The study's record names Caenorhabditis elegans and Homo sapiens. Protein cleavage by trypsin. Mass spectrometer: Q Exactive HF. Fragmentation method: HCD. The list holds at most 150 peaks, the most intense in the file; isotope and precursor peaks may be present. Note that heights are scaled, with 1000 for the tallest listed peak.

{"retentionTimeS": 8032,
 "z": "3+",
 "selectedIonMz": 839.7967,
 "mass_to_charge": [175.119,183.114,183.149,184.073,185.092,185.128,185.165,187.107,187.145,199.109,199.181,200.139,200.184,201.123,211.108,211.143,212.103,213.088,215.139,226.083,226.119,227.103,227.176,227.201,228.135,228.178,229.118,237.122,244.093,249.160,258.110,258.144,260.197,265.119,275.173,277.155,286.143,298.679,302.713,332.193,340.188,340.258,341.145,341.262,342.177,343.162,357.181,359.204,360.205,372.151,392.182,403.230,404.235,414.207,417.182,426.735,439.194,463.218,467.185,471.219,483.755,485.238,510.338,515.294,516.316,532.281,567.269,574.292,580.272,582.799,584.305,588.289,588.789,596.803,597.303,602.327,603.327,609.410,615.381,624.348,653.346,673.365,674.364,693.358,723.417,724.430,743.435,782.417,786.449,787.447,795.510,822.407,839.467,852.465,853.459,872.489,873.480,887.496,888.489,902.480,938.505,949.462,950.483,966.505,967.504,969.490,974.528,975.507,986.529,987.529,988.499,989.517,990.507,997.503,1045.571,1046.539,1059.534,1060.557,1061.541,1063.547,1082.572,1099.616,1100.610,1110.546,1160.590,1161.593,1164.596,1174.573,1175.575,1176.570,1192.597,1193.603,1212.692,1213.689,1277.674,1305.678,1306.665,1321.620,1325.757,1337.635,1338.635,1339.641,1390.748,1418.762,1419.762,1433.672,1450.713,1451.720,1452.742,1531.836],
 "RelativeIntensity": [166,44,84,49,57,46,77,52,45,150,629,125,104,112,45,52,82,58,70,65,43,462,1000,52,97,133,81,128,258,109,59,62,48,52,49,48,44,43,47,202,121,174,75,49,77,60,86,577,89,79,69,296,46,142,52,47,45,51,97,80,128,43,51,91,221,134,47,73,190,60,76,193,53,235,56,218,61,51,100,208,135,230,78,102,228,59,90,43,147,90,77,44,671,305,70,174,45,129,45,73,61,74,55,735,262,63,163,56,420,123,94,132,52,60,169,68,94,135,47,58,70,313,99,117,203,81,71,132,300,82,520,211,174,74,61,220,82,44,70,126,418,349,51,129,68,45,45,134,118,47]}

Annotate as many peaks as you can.
| m/z | ion |
|---|---|
| 275.173 | y2 +QK |
| 332.193 | y3 +G |
| 403.230 | y4 +A |
| 516.316 | y5 +I |
| 615.381 | y6 +V |
| 743.435 | y7 +Q |
| 872.489 | y8 +E |
| 986.529 | y9 +N |
| 1099.616 | y10 +I |
| 1212.692 | y11 +I |
| 414.207 | b3 +REQ |
| 624.348 | b5 +PI |
| 723.417 | b6 +V |
| 852.465 | b7 +E |
| 426.735 | b7++ |
| 966.505 | b8 +N |
| 483.755 | b8++ |
| 1063.547 | b9 +P |
| 532.281 | b9++ |
| 1192.597 | b10 +E |
| 596.803 | b10++ |
| 1305.678 | b11 +I |
| 653.346 | b11++ |
| 1418.762 | b12 +I |
| 1531.836 | b13 +I |
| 258.144 | y2-NH3 |
| 969.490 | y9-NH3 |
| 1082.572 | y10-NH3 |
| 938.505 | y17-H2O++ |
| 949.462 | b8-NH3 |
| 1046.539 | b9-NH3 |
| 1174.573 | b10-H2O |
| 1175.575 | b10-NH3 |
| 588.289 | b10-NH3++ |
| 1164.596 | a10 |
| 340.188 | internal PEI |
| 340.258 | internal III |
| 341.145 | internal ENP |
| 343.162 | internal VEN |
| 372.151 | internal NEQ |
| 471.219 | internal NEQV |
| 485.238 | internal INEQ |
| 341.262 | internal III isotope |
| 404.235 | y4 isotope |
| 588.789 | b10-NH3++ isotope |
| 597.303 | b10++ isotope |
| 967.504 | b8 isotope |
| 987.529 | y9 isotope |
| 1176.570 | b10-NH3 isotope |
| 1193.603 | b10 isotope |
| 1213.689 | y11 isotope |
| 1419.762 | b12 isotope |

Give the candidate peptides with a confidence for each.
REQPIVENPEIIINEQVIAGQK
P(correct): 0.99
Next best: n/a